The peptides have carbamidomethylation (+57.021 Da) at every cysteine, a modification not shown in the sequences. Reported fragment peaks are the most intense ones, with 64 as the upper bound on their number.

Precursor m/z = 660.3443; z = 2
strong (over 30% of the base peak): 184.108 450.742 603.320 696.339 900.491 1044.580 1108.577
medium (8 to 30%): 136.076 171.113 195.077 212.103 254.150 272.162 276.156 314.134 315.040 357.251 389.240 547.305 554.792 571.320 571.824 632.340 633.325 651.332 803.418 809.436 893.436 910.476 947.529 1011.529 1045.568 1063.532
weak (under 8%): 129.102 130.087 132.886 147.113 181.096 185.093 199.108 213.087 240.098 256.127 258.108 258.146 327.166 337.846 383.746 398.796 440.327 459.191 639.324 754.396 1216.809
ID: NPPTTIGMM(ox)TLK
Match confidence: weak
Other contenders: NPPTTIGM(ox)MTLK [very weak]
The site of the modification is ambiguous.
Taxon: Homo sapiens
Fragment matches under the best match: 129.10: y1-H2O, 130.09: y1-NH3, 147.11: y1, 171.11: int IG, 181.10: int PT-H2O, 184.11: a2, 195.08: b2-NH3, 199.11: int PT, 212.10: b2, 254.15: int TIG-H2O, 272.16: int TIG, 554.79: y10^2, 571.32: y11-CH4SO^2, 571.82: y11-CH4SO^2 iso1, 603.32: y11^2, 639.32: y5, 651.33: prec-H2O^2, 696.34: y6, 809.44: y7, 910.48: y8, 947.53: y9-CH4SO, 1011.53: y9, 1044.58: y10-CH4SO, 1108.58: y10

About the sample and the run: organism=Homo sapiens. Peptides were generated by digestion with trypsin. Ions fragmented via HCD.